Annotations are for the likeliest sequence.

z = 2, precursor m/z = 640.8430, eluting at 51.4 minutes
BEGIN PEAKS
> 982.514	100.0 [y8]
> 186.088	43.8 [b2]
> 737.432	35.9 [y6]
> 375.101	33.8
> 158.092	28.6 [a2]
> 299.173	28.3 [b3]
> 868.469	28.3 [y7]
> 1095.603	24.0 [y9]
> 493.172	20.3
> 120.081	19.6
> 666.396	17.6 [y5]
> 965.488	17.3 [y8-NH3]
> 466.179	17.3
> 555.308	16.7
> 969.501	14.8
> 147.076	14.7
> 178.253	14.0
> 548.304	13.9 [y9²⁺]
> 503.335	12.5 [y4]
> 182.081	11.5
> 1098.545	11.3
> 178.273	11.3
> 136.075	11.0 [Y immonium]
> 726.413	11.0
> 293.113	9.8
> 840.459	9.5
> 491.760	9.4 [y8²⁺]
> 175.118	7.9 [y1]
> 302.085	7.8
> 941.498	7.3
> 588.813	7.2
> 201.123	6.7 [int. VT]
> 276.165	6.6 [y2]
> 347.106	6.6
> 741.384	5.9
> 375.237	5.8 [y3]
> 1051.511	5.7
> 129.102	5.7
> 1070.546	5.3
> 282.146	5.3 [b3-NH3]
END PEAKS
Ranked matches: {"NAINMAYKVTR": 0.99}
Chemical formula: C55H93N17O16S
Matched intensity: 60%
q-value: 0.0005

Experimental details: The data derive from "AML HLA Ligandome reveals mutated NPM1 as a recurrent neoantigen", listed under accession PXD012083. Organism of origin: Homo sapiens. The sample: clinical group: acute myeloid leukemia; extract: HLA-bound peptides (immunoprecipitation). Undigested sample; no protease applied. Fragmented by HCD.